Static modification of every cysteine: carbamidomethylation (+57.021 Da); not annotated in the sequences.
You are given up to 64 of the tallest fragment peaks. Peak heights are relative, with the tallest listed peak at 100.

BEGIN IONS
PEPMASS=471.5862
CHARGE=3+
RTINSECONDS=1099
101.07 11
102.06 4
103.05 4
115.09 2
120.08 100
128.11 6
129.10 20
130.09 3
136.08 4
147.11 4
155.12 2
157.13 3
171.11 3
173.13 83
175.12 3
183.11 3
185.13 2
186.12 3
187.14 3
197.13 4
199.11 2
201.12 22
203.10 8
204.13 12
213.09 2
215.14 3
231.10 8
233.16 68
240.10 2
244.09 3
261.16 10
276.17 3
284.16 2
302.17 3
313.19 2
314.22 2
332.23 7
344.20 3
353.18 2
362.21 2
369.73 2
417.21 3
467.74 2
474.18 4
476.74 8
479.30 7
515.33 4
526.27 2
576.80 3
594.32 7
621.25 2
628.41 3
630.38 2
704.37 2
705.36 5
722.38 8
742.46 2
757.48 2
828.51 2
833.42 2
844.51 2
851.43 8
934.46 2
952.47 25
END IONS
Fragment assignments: 147.11 is y1 | 204.13 is y2 | 332.23 is y3 | 479.30 is y4 | 594.32 is y5 | 722.38 is y6 | 851.43 is y7 | 952.47 is y8 | 476.74 is y8²⁺ | 526.27 is y9²⁺ | 576.80 is y10²⁺ | 261.16 is b2 | 362.21 is b3 | 129.10 is y1-H2O | 130.09 is y1-NH3 | 186.12 is y2-H2O | 314.22 is y3-H2O | 704.37 is y6-H2O | 705.36 is y6-NH3 | 353.18 is y6-NH3²⁺ | 833.42 is y7-H2O | 417.21 is y7-H2O²⁺ | 467.74 is y8-H2O²⁺ | 344.20 is b3-H2O | 233.16 is a2 | 173.13 is int. TV-CO | 183.11 is int. TV-H2O | 187.14 is int. IT-CO | 197.13 is int. IT-H2O | 201.12 is int. TV | 203.10 is int. TE-CO | 213.09 is int. TE-H2O | 215.14 is int. IT | 231.10 is int. TE | 244.09 is int. QD | 276.17 is int. FK | 284.16 is int. TVT-H2O | 302.17 is int. TVT | 474.18 is int. TEQD | 101.07 is Imm-Q | 102.06 is Imm-E | 120.08 is Imm-F
Ranking:
* FITVTEQDFKGK (99%)
Mods: none; Monoisotopic mass: 1411.7347 Da; Mass error: +1.4 ppm; Backbone bonds with an ion: 10 of 11

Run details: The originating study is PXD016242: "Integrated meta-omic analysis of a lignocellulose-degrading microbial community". Experimental condition: organism: SEM1b microbial consortium (Ruminiclostridium thermocellum, Coprothermobacter proteolyticus, Methanothermobacter thermautotrophicus and others); material: cells from culture; medium: spruce cellulose medium; time: 13 h. Proteins were digested with trypsin. MS2 spectra: HCD, acquired on Q Exactive.